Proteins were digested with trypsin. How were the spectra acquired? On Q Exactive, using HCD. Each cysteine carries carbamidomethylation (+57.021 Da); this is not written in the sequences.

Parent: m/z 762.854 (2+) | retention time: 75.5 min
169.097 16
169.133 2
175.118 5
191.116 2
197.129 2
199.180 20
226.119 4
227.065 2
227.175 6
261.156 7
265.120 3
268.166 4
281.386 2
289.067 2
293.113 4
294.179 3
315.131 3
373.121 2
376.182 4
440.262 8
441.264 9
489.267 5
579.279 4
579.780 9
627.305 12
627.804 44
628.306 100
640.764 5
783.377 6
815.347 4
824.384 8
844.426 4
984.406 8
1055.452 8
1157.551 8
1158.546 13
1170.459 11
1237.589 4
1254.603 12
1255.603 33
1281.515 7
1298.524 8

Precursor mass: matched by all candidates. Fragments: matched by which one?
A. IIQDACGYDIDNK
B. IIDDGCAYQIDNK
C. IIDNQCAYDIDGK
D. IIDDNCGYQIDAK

Answer: A (IIQDACGYDIDNK).

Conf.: 99%
Identified fragments: 199.180: a2, 227.175: b2, 261.156: y2, 315.131: internal QDA, 376.182: y3, 489.267: y4, 640.764: y11-H2O 2+, 824.384: y7, 984.406: y8, 1055.452: y9, 1170.459: y10, 1281.515: y11-NH3, 1298.524: y11